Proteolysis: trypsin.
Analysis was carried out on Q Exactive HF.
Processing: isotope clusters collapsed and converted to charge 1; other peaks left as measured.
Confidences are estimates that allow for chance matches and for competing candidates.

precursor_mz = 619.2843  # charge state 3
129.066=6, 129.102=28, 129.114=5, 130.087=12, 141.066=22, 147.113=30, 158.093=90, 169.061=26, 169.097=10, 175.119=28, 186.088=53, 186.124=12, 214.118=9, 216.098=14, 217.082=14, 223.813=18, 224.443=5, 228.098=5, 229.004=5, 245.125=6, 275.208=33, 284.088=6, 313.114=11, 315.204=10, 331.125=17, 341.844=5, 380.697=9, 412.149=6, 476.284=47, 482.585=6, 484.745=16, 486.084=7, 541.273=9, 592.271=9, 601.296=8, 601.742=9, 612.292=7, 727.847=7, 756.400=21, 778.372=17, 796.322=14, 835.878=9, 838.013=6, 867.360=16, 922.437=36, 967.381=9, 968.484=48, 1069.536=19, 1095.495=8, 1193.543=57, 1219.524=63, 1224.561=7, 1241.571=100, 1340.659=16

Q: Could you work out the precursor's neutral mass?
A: 1854.831 Da; that is (m/z − 1.00728) times 3.

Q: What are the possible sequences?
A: NADTNVGDTPDHTQDKK
Estimated probability: 99%

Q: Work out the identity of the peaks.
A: {"129.102": "y1-H2O", "130.087": "y1-NH3", "147.113": "y1", "158.093": "a2", "169.061": "b2-NH3", "186.088": "b2", "186.124": "internal-NV-CO", "214.118": "internal-NV", "216.098": "internal-TN", "217.082": "internal-DT", "275.208": "y2", "284.088": "b3-NH3", "313.114": "internal-DTN-H2O", "331.125": "internal-DTN", "484.745": "y8++", "612.292": "y11-H2O++", "727.847": "y13++", "756.400": "y6", "778.372": "y14++", "835.878": "y15++", "968.484": "y8", "1069.536": "y9", "1224.561": "y11-NH3", "1241.571": "y11", "1340.659": "y12"}